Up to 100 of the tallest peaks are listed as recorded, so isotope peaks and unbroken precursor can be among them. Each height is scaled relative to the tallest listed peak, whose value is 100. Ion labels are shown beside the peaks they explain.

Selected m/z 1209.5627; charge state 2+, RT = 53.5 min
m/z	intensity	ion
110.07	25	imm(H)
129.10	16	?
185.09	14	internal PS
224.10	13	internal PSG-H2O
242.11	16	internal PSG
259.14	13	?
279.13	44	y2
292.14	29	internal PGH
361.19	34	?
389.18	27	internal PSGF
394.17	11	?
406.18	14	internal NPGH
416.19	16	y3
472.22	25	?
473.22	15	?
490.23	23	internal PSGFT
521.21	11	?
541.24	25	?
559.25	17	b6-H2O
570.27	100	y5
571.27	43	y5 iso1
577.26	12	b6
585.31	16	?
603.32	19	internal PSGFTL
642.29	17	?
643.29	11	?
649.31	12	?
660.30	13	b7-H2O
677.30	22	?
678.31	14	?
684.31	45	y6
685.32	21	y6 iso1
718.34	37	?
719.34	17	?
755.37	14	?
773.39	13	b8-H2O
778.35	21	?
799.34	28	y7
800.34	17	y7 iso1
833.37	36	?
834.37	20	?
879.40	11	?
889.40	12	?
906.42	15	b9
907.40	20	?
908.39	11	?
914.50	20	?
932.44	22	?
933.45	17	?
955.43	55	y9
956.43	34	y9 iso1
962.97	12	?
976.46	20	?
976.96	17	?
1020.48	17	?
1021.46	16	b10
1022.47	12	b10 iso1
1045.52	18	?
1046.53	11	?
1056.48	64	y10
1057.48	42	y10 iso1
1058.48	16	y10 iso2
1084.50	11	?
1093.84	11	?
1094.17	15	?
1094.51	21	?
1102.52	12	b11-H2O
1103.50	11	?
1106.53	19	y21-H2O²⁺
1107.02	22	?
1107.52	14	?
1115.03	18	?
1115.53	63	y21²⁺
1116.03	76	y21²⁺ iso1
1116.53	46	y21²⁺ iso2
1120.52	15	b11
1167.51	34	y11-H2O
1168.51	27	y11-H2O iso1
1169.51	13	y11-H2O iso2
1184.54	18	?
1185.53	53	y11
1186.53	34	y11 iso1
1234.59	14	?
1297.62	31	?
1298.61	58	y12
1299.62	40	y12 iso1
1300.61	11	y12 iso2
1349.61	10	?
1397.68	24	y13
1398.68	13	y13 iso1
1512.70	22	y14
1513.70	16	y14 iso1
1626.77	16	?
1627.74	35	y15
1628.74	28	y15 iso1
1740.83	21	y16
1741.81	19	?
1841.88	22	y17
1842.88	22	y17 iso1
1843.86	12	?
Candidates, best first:
  STPSGFTLDDVIQ[Deamidated]TGVDNPGHPY (99%)
Modifications: deamidation on Q13
Elemental formula: C106H156N26O39
Calculated monoisotopic mass: 2417.1023 Da
Bond coverage: 15 of 22
Protein: Creatine kinase B-type (CKB, P12277)
Location: 46-68
Protein's organism: Homo sapiens
Precursor neutral mass: 2417.111 Da

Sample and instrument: Species: Homo sapiens. These are HCD spectra.